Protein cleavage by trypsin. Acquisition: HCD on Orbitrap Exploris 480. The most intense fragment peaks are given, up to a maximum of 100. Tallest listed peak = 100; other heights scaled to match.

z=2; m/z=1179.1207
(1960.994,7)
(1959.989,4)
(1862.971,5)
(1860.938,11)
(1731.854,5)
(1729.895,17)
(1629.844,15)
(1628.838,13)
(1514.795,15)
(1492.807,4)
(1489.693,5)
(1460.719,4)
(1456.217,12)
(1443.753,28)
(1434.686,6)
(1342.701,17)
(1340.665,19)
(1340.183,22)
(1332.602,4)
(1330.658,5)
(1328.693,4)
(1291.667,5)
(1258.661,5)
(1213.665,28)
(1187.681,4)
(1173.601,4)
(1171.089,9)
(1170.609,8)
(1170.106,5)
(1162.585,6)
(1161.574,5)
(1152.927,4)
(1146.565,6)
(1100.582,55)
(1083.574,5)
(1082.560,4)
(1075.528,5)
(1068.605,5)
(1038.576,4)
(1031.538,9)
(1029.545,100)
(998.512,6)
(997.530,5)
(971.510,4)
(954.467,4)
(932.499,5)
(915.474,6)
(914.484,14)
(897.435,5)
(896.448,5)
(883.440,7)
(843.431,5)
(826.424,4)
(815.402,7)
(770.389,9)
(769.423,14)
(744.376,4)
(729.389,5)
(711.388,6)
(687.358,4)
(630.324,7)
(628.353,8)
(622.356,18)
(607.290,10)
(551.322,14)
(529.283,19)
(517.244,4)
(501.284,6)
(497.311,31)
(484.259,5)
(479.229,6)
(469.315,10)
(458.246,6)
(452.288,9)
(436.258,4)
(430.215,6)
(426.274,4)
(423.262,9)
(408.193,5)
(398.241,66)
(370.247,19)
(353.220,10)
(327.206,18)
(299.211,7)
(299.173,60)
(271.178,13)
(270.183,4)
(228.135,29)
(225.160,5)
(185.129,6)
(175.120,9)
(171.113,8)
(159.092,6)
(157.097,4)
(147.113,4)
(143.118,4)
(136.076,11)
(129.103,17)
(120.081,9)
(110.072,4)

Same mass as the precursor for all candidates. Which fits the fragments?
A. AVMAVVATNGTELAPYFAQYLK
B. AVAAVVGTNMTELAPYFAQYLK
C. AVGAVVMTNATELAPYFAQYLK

It is C, AVGAVVMTNATELAPYFAQYLK.

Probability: 0.99
Fragment ions:
ion	m/z
y1	147.113
y3	423.262
y4	551.322
y5	622.356
y6	769.423
y7	932.499
y8	1029.545
y9	1100.582
y10	1213.665
y11	1342.701
y12	1443.753
y13	1514.795
y14	1628.838
y15	1729.895
y16	1860.938
y17	1959.989
b2	171.113
b3	228.135
b4	299.173
b5	398.241
b6	497.311
b7	628.353
b8	729.389
b9	843.431
b10	914.484
b14	1328.693
y1-H2O	129.103
y7-NH3	915.474
y17-H2O++	971.510
b8-H2O	711.388
b9-NH3	826.424
b11-H2O	997.530
b11-NH3	998.512
a2	143.118
a4	271.178
a5	370.247
a6	469.315
precursor-H2O++	1170.106
precursor-NH3++	1170.609
int. VG	157.097
int. LA	185.129
int. AVV	270.183
int. VGAV	327.206
int. PYF	408.193
int. APYF	479.229
int. PYFAQ	607.290
imm(F)	120.081
imm(Y)	136.076
y14 13C	1629.844
y17 13C	1960.994